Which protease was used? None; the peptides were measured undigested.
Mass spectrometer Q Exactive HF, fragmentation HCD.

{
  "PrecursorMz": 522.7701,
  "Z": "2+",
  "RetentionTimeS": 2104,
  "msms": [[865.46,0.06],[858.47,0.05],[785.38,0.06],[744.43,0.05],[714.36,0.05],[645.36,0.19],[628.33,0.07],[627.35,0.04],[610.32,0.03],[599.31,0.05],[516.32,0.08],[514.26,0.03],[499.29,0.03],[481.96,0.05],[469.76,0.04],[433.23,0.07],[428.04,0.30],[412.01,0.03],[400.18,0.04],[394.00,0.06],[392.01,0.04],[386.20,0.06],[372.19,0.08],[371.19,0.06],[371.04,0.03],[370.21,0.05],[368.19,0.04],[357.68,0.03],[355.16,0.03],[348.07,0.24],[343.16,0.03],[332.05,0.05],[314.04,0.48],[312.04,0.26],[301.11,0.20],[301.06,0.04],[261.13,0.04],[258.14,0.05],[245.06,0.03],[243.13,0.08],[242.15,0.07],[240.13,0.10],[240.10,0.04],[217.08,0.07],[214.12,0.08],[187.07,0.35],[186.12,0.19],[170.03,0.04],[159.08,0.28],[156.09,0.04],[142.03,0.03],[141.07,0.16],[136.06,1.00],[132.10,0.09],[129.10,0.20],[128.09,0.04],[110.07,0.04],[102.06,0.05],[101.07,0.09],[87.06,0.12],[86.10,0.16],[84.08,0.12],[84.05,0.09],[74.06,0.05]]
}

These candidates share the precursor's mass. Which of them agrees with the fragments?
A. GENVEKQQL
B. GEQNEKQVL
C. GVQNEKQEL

The answer is A.

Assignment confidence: very high
Fragment matches: [(84.05, "imm(E-H2O)"), (84.08, "imm(K-NH3)"), (86.10, "imm(L/I)"), (87.06, "imm(N)"), (101.07, "imm(Q)"), (102.06, "imm(E)"), (132.10, "y1"), (159.08, "a2"), (187.07, "b2"), (242.15, "y2-H2O"), (243.13, "y2-NH3"), (301.11, "b3"), (343.16, "ENV internal"), (368.19, "EKQ-H2O internal"), (370.21, "y3-H2O"), (371.19, "y3-NH3"), (372.19, "a4"), (386.20, "EKQ internal"), (400.18, "b4"), (499.29, "y4-NH3"), (514.26, "EKQQ internal"), (516.32, "y4"), (627.35, "y5-H2O"), (628.33, "y5-NH3"), (645.36, "y5"), (744.43, "y6"), (785.38, "b7"), (858.47, "y7")]